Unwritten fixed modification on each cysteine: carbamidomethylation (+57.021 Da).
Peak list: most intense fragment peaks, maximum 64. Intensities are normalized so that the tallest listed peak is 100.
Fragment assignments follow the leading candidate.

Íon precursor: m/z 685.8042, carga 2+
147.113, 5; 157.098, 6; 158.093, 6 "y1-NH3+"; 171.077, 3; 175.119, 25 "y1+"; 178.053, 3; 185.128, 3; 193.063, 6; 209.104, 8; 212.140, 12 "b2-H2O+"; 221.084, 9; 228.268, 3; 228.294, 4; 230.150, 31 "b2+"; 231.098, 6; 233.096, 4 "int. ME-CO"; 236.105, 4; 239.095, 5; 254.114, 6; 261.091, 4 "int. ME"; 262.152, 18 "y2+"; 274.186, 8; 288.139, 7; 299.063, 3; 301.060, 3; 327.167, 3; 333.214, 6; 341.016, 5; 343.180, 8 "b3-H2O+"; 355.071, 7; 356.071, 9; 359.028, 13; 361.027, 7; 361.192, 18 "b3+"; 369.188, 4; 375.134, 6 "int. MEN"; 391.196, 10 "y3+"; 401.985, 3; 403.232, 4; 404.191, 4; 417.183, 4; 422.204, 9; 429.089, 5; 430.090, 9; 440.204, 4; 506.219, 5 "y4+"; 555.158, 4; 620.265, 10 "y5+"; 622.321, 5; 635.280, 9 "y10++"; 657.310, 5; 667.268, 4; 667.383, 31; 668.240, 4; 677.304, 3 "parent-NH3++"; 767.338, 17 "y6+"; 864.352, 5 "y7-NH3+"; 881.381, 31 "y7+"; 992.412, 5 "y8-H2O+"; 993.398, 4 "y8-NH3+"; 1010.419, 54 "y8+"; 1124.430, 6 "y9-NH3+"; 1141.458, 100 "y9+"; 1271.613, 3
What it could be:
- TKMENFNDESR: 0.99
Monoisotopic mass: 1369.5932 Da | Error: +0.5 ppm | Matched intensity: 62% | Bond coverage: 10 of 10 | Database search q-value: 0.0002 | Species: Bombyx mori | Order not fixed by the main ion series: none

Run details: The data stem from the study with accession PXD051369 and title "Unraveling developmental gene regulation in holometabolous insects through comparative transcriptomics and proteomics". Taxon: Bombyx mori. Sample details: material: whole animal; time: egg, freshly laid (white); stage: egg. Cleaved with trypsin. Note that the data were acquired on Orbitrap Exploris 480 with HCD fragmentation.